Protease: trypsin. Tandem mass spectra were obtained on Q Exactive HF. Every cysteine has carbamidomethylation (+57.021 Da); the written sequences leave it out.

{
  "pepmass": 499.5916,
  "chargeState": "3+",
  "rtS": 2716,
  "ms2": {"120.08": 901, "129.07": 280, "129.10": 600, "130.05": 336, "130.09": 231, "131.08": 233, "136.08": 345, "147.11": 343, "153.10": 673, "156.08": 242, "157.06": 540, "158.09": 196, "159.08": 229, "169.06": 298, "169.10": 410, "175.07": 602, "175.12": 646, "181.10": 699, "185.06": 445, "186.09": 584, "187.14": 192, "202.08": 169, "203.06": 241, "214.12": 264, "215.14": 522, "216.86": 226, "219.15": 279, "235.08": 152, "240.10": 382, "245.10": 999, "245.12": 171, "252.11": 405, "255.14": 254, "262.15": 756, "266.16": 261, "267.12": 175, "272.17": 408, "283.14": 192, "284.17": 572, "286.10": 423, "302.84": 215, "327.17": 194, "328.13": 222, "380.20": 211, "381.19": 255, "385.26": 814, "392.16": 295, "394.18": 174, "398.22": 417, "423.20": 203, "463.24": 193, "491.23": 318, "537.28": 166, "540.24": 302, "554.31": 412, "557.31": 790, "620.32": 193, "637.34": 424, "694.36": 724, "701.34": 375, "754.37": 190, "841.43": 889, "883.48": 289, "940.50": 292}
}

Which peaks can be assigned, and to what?
ion	m/z
imm. F	120.08
y1-NH3	158.09
y1	175.12
b2	214.12
y2-NH3	255.14
y2	272.17
b3-H2O	283.14
y3	385.26
int(HGDI)	423.20
b6-NH3	540.24
y5	557.31
y6	694.36
y7	841.43
y8	940.50

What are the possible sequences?
VNSAGQVFHGDIPR (99%)

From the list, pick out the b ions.
b2.

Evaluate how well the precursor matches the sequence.
Compared with the calculated m/z (499.5917), the error amounts to -0.1 ppm.

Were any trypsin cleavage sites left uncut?
No.